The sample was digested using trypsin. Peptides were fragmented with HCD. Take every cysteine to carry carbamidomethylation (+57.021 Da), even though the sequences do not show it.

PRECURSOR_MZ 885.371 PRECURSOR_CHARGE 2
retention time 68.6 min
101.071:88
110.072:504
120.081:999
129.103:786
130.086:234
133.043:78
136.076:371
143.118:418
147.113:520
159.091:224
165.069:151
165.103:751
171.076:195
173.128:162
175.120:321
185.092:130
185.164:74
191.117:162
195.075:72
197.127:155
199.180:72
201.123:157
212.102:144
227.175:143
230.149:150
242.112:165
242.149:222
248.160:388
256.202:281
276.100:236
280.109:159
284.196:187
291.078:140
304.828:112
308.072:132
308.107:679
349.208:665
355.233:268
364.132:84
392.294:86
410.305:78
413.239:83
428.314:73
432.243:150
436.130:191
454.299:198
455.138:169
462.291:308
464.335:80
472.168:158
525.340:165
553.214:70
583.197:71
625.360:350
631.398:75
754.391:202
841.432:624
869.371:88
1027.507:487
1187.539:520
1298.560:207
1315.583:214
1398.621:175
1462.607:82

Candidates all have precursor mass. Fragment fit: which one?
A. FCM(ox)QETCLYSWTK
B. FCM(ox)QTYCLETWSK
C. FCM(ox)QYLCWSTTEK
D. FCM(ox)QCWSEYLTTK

D, that is, FCM(ox)QCWSEYLTTK. Matched b and y ions stand at 8 for A, 7 for B, 7 for C and 14 for D.

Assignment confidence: confident
Labelled peaks:
imm(Q)	101.071
imm(F)	120.081
y1-H2O	129.103
y1-NH3	130.086
imm(C(cam))	133.043
imm(Y)	136.076
y1	147.113
imm(W)	159.091
y2-H2O	230.149
y2	248.160
int. M(ox)Q	276.100
a2	280.109
int. CM(ox)	308.072
b2	308.107
y3	349.208
int. CM(ox)Q	436.130
b3	455.138
y4	462.291
b4	583.197
y5	625.360
y6	754.391
y7	841.432
y8	1027.507
y9	1187.539
y10-NH3	1298.560
y10	1315.583
y11	1462.607